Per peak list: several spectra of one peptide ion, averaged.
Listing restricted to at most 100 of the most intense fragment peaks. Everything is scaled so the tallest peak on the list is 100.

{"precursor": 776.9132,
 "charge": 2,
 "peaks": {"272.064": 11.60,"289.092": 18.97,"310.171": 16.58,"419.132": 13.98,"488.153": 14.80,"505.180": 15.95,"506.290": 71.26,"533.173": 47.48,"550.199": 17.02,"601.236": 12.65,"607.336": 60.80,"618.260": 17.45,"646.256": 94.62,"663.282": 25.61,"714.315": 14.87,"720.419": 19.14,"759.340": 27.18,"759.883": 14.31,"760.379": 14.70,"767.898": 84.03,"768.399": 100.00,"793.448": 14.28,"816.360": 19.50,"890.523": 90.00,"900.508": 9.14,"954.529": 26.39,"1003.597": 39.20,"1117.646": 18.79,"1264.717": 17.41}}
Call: QC[Carbamidomethyl]FNLLGITPVYK
ID confidence: firm, 99%
Share of listed intensity explained: 84% | Bond coverage: 8 of 12 | Order taken from the database: Q1-C2, L6-G7, P10-V11, Y12-K13
Labelled peaks: {"b2-NH3": 272.064, "b2": 289.092, "y2": 310.171, "b3-NH3": 419.132, "y4": 506.290, "b4-NH3": 533.173, "b4": 550.199, "y5": 607.336, "b5-NH3": 646.256, "b5": 663.282, "y6": 720.419, "b6-NH3": 759.340, "prec-H2O++": 767.898, "prec-H2O++ M+1": 768.399, "b7-NH3": 816.360, "y8": 890.523, "y9": 1003.597, "y10": 1117.646, "y11": 1264.717}

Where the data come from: The origin of the sample is Zea mays. MS/MS fragmentation: CID.